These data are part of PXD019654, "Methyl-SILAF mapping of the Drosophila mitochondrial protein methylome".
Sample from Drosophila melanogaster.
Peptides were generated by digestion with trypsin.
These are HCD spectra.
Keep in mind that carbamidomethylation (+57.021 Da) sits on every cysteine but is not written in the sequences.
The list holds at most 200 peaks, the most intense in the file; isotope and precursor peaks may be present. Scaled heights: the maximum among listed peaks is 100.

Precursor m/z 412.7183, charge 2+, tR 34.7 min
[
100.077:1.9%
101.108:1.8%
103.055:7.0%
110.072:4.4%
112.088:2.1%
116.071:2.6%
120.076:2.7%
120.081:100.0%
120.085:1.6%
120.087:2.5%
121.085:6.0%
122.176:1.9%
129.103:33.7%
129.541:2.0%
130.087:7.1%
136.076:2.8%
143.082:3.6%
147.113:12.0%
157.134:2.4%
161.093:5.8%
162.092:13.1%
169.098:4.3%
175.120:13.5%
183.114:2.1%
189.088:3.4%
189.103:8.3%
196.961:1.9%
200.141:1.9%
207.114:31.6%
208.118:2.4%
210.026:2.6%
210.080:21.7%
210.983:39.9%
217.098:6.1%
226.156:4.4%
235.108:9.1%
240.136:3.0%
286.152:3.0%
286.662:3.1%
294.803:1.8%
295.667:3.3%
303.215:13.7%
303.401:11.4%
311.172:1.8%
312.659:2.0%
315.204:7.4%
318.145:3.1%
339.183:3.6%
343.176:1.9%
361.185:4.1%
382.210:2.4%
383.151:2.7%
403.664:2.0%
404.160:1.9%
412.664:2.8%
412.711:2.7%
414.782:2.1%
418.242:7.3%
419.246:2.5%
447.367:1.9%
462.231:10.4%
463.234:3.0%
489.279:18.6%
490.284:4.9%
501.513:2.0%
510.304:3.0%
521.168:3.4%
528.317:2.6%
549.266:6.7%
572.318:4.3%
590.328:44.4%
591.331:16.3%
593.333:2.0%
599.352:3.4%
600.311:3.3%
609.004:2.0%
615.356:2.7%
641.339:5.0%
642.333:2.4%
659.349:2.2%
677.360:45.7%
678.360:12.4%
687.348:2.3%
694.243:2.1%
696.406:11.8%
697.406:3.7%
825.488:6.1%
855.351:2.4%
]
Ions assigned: 101.108 (immonium K), 112.088 (immonium R-17), 120.081 (immonium F), 121.085 (immonium F+i), 129.103 (y_1-18), 130.087 (y_1-17), 147.113 (y_1), 161.093 (internal-ST-28), 189.088 (internal-ST), 207.114 (a_2), 208.118 (a_2+i), 217.098 (b_2-18), 235.108 (b_2), 286.662 (y_5-18^2), 295.667 (y_5^2), 303.215 (y_2), 318.145 (b_3-18), 339.183 (y_6^2), 343.176 (internal-ADR), 418.242 (y_3), 419.246 (y_3+i), 489.279 (y_4), 490.284 (y_4+i), 572.318 (y_5-18), 590.328 (y_5), 591.331 (y_5+i), 659.349 (y_6-18), 677.360 (y_6), 678.360 (y_6+i)
Top hit: FSTADRK 99%
Taxon: Drosophila melanogaster
Measured neutral mass: 823.422 Da